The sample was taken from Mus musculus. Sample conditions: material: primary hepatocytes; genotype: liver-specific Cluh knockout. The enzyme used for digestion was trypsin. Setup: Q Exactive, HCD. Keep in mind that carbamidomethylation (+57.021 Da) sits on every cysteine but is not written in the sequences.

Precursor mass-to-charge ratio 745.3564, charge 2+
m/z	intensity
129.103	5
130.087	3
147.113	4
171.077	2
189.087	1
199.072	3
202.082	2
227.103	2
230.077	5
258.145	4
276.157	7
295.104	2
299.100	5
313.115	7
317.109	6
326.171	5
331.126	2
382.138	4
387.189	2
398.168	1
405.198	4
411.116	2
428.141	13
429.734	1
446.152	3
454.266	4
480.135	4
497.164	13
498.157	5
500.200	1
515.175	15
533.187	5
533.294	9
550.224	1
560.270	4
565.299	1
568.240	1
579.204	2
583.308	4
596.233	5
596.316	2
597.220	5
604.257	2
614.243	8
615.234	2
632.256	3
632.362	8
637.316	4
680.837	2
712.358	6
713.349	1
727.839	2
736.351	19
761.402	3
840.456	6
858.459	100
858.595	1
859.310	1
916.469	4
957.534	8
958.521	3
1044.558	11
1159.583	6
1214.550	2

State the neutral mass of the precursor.
1488.698 Da, calculated as (m/z − 1.00728) × 2.

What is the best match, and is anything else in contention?
#1 ESNDSVPEVKEEK	very strong

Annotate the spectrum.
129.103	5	y1-H2O
130.087	3	y1-NH3
147.113	4	y1
171.077	2	?
189.087	1	a2
199.072	3	b2-H2O
202.082	2	internal SN
227.103	2	internal PE
230.077	5	internal ND
258.145	4	y2-H2O
276.157	7	y2
295.104	2	?
299.100	5	internal SND-H2O
313.115	7	b3-H2O
317.109	6	internal SND
326.171	5	internal VPE
331.126	2	b3
382.138	4	?
387.189	2	y3-H2O
398.168	1	?
405.198	4	y3
411.116	2	?
428.141	13	b4-H2O
429.734	1	y7++
446.152	3	b4
454.266	4	internal PEVK
480.135	4	?
497.164	13	?
498.157	5	?
500.200	1	?
515.175	15	b5-H2O
533.187	5	b5
533.294	9	y4
550.224	1	?
560.270	4	?
565.299	1	?
568.240	1	?
579.204	2	?
583.308	4	internal PEVKE
596.233	5	?
596.316	2	?
597.220	5	?
604.257	2	a6
614.243	8	b6-H2O
615.234	2	b6-NH3
632.256	3	b6
632.362	8	y5
637.316	4	y11++
680.837	2	y12++
712.358	6	internal PEVKEE
713.349	1	?
727.839	2	?
736.351	19	parent-H2O++
761.402	3	y6
840.456	6	y7-H2O
858.459	100	y7
858.595	1	?
859.310	1	?
916.469	4	?
957.534	8	y8
958.521	3	?
1044.558	11	y9
1159.583	6	y10
1214.550	2	b11

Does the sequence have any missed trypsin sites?
Yes: after K10 (1 in all).

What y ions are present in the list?
y1, y2, y3, y4, y5, y6, y7, y8, y9, y10, y11 and y12.

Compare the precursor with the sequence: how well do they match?
Using the theoretical m/z of 745.3545, one obtains an error of +2.6 ppm.

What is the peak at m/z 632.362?
The peak at m/z 632.362 is y5: the last 5 residues (VKEEK), charge 1+.